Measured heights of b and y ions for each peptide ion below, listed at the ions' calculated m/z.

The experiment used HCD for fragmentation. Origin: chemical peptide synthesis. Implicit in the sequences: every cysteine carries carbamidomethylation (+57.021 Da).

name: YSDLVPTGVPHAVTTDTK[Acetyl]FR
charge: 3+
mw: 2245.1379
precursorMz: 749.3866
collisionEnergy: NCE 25
mz: [251.103,366.130,479.214,578.282,593.341,657.844,735.889,786.412,809.415,834.939,884.473,910.463,941.015,998.529,1009.531,1042.045,1080.568,1314.680]
height: [2,11,11,11,2,14,1,2,1,100,13,3,2,5,3,2,2,10]
assignment: ["b2","b3","b4","b5","y4","y11(2+)","y13(2+)","y14(2+)","y6","y15(2+)","y16(2+)","y7","y17(2+)","y18(2+)","y8","y19(2+)","y9","y11"]

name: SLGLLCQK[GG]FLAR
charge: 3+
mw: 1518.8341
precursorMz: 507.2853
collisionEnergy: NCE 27
mz: [175.119,201.123,246.156,258.145,359.240,371.229,374.727,438.756,484.313,506.309,518.771,575.313,631.856,660.366,716.908,748.446,876.505,1036.536,1149.620]
height: [9,27,15,11,13,4,3,2,1,25,34,48,13,100,3,13,16,20,5]
assignment: ["y1","b2","y2","b3","y3","b4","y5(2+)","y6(2+)","b5","y4","y7(2+)","y8(2+)","y9(2+)","y10(2+)","y11(2+)","y5","y6","y7","y8"]

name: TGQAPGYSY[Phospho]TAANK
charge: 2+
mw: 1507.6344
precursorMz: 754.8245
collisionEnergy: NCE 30
mz: [147.113,159.076,261.156,287.135,332.193,358.172,403.230,455.225,504.278,576.242,611.761,675.310,747.307,834.339,997.403,1005.371,1054.424,1151.477,1222.514]
height: [2,6,5,52,3,28,3,1,4,68,12,2,4,14,7,6,16,100,11]
assignment: ["y1","b2","y2","b3","y3","b4","y4","b5","y5","y10(2+)","y11(2+)","b7","y6","y7","y8","b9","y9","y10","y11"]

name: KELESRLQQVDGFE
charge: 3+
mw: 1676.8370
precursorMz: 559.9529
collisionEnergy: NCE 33
mz: [148.060,258.145,295.129,371.229,372.206,492.777,500.271,556.807,606.341,663.854,692.365,743.405,765.899,1383.723]
height: [100,5,11,3,3,13,3,50,18,23,51,15,10,4]
assignment: ["y1","b2","y2","b3","b6(2+)","b8(2+)","b4","b9(2+)","b10(2+)","b11(2+)","b12(2+)","b6","b13(2+)","b12"]

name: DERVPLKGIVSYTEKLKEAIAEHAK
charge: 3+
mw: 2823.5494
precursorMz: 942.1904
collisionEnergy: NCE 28
mz: [355.209,858.470,915.012]
height: [50,100,100]
assignment: ["y3","b15(2+)","b16(2+)"]

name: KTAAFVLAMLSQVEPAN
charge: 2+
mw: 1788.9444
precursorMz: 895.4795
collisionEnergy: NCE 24
mz: [133.061,204.098,301.151,372.224,430.193,519.293,529.262,618.361,631.352,657.320,680.886,731.445,744.352,745.408,793.934,802.482,829.453,857.436,933.523,988.477,1046.607,1059.514,1133.639,1172.598,1261.697,1360.766,1489.808]
height: [2,4,100,2,13,3,3,7,2,2,3,8,6,5,3,9,5,4,8,4,9,3,3,2,4,9,19]
assignment: ["y1","y2","y3","b4","y4","b5","y5","b6","b12(2+)","y6","b13(2+)","b7","y7","b14(2+)","b15(2+)","b8","b16(2+)","y8","b9","y9","b10","y10","b11","y11","b12","b13","b14"]

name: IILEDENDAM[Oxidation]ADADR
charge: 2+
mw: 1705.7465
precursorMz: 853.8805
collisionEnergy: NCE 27
mz: [175.119,227.175,290.146,340.259,361.183,469.302,476.210,547.247,584.329,619.733,684.254,694.282,713.372,740.796,765.320,797.339,827.415,880.346,942.441,994.389,1013.479,1123.432,1160.514,1238.459,1367.502,1480.586,1593.670]
height: [15,100,9,24,19,9,17,26,5,3,5,21,4,48,27,7,2,24,2,36,2,26,2,59,50,56,2]
assignment: ["y1","b2","y2","b3","y3","b4","y4","y5","b5","y11(2+)","y12(2+)","y6","b6","y13(2+)","y7","y14(2+)","b7","y8","b8","y9","b9","y10","b10","y11","y12","y13","y14"]